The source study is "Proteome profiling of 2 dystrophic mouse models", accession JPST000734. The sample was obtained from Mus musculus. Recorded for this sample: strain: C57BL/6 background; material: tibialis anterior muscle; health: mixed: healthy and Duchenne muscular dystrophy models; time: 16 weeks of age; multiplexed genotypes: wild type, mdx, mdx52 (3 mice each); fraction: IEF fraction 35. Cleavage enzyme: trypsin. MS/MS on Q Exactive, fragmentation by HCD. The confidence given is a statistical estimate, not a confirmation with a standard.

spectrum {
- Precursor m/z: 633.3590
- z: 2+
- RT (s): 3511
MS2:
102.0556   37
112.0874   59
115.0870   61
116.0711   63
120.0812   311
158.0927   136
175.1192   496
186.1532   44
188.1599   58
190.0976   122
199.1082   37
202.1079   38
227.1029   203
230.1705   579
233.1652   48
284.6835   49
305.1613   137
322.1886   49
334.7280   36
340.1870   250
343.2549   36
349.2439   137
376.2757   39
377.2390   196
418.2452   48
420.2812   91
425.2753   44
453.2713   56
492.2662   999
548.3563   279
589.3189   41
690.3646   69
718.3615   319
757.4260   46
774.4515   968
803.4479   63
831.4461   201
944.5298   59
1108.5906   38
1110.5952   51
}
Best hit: [TMT6plex]-FDPELLFR
Match probability: 99%
Lower-ranked matches: none in contention
Mods: a TMT 6/10/11-plex tag on the N-terminus; Elemental formula: C58[13C]4H93N12[15N]O15; Precursor mass error: +1.3 ppm; Share of listed intensity explained: 88%; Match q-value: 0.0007; Protein: Prostaglandin G/H synthase 1 (Ptgs1, P22437); Position in protein: 363-370; Precursor neutral mass: 1264.703 Da
Annotated peaks:
102.0556  E immonium
112.0874  R-NH3 immonium
120.0812  F immonium
158.0927  y1-NH3
175.1192  y1
199.1082  PE-CO internal
227.1029  PE internal
230.1705  cleaved tag
305.1613  y2-NH3
322.1886  y2
340.1870  PEL internal
349.2439  a1
377.2390  b1
418.2452  y3-NH3
453.2713  PELL internal
492.2662  b2
548.3563  y4
589.3189  b3
690.3646  a4
718.3615  b4
757.4260  y6-NH3
774.4515  y6
803.4479  a5
831.4461  b5
944.5298  b6